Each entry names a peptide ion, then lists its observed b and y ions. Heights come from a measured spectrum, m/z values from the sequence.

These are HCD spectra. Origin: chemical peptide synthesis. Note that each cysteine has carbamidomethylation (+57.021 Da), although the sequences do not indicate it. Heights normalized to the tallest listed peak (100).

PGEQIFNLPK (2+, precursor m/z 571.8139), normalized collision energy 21
147.113(7) = y1; 155.081(21) = b2; 244.166(100) = y2; 284.124(33) = b3; 357.250(16) = y3; 412.183(33) = b4; 471.293(19) = y4; 494.777(4) = y8^2
525.267(41) = b5; 618.361(59) = y5; 672.335(14) = b6; 731.445(29) = y6; 786.378(10) = b7; 859.504(24) = y7; 899.462(50) = b8; 988.546(17) = y8
1045.568(34) = y9

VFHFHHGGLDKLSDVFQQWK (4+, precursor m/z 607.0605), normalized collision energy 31
147.113(34) = y1; 247.144(17) = b2; 333.192(41) = y2; 368.692(5) = y5^2; 384.203(41) = b3; 403.198(17) = b6^2; 431.709(5) = b7^2; 460.220(5) = b8^2
461.251(20) = y3; 463.579(5) = b12^3; 492.590(4) = b13^3; 516.762(4) = b9^2; 530.932(23) = b14^3; 531.271(40) = b4; 574.275(21) = b10^2; 575.798(5) = y9^2
586.637(42) = y15^3; 589.309(43) = y4; 612.978(5) = b16^3; 632.323(7) = y16^3; 638.323(22) = b11^2; 639.846(16) = y10^2; 668.330(27) = b5; 681.346(20) = y17^3
694.865(14) = b12^2; 727.033(81) = y18^3; 736.378(100) = y5; 738.381(11) = b13^2; 776.055(21) = y19^3; 782.412(15) = y13^2; 795.894(20) = b14^2; 805.389(7) = b6
810.923(36) = y14^2; 835.446(44) = y6; 845.428(12) = b15^2; 879.452(23) = y15^2; 947.982(19) = y16^2; 950.473(33) = y7; 1037.505(81) = y8; 1147.543(7) = b10
1150.589(21) = y9

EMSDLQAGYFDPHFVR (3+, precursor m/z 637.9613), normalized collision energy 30
175.119(9) = y1; 261.090(5) = b2; 274.187(7) = y2; 279.661(8) = y4^2; 328.187(40) = y5^2; 385.701(4) = y6^2; 421.256(14) = y3; 459.235(12) = y7^2
463.149(3) = b4; 540.767(4) = y8^2; 558.315(8) = y4; 569.277(16) = y9^2; 576.233(1) = b5; 604.796(19) = y10^2; 655.367(100) = y5; 668.825(4) = y11^2
725.367(1) = y12^2; 770.394(19) = y6; 826.397(3) = y14^2; 917.463(23) = y7; 1080.526(4) = y8; 1137.548(19) = y9; 1208.585(15) = y10

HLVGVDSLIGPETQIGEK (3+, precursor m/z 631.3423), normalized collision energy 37
147.113(30) = y1; 251.150(56) = b2; 276.155(6) = y2; 311.171(4) = b6^2; 333.177(45) = y3; 338.187(3) = y6^2; 350.219(26) = b3; 354.687(6) = b7^2
407.240(22) = b4; 446.261(48) = y4; 451.235(48) = y8^2; 479.746(8) = y9^2; 506.309(39) = b5; 574.320(14) = y5; 621.336(44) = b6; 675.367(66) = y6
708.367(100) = b7; 804.410(55) = y7; 821.438(76) = y16^2; 821.452(76) = b8; 901.463(64) = y8; 934.536(9) = b9; 958.484(100) = y9; 991.557(7) = b10
1071.568(16) = y10

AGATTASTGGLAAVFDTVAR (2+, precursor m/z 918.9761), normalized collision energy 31
175.119(9) = y1; 200.103(11) = b3; 246.156(7) = y2; 301.151(13) = b4; 402.198(14) = b5; 446.272(23) = y4; 473.235(12) = b6; 560.267(6) = b7
561.299(12) = y5; 708.367(36) = y6; 775.358(4) = b10; 807.436(29) = y7; 878.473(47) = y8; 888.442(5) = b11; 949.510(63) = y9; 959.479(5) = b12
1030.516(4) = b13; 1062.594(19) = y10; 1119.616(39) = y11; 1176.637(89) = y12; 1277.685(55) = y13; 1364.717(100) = y14; 1435.754(41) = y15; 1536.802(17) = y16